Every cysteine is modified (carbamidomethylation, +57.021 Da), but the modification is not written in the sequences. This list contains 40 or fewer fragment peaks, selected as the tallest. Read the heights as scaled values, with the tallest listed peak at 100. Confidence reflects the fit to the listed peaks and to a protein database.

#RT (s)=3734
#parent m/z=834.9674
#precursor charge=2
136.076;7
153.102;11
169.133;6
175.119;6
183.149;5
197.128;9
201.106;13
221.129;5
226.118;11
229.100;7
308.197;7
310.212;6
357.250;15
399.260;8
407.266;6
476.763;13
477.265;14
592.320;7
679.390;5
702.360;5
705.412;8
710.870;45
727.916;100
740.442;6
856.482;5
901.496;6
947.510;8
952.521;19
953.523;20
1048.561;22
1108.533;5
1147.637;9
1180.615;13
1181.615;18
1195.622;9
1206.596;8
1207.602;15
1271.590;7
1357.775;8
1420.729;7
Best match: VDPPIVFSETVQPIK, probable, 90%
PTMs: none
Elemental formula: C78H125N17O23
Calculated monoisotopic mass: 1667.9134 Da
Precursor mass error: +4.1 ppm
Intensity explained: 36%
Organism: Psylliodes chrysocephalus
Measured neutral mass: 1667.920 Da
Order not shown by the fragments: V1-D2, P4-I5, S8-Q12, P13-K15
Fragment matches: 357.250: y3 | 901.496: y8 | 1048.561: y9 | 1147.637: y10 | 1357.775: y12 | 679.390: y12^2+ | 727.916: y13^2+ | 308.197: PPI internal | 310.212: PIV internal | 407.266: PPIV internal
Likely interfering peptide: LVILHEEAEDGIPMPDLQQPVR (3+, m/z 833.77): 175.119: y1 | 740.442: y6 | 952.521: y8 | 1180.615: y10 | 1206.596: b11

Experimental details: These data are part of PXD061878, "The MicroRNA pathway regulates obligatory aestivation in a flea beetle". Organism of origin: Psylliodes chrysocephalus. Conditions of this sample: material: whole body, adult females (pool of 4). Enzymatic digestion was performed using trypsin. These are HCD spectra acquired on Q Exactive.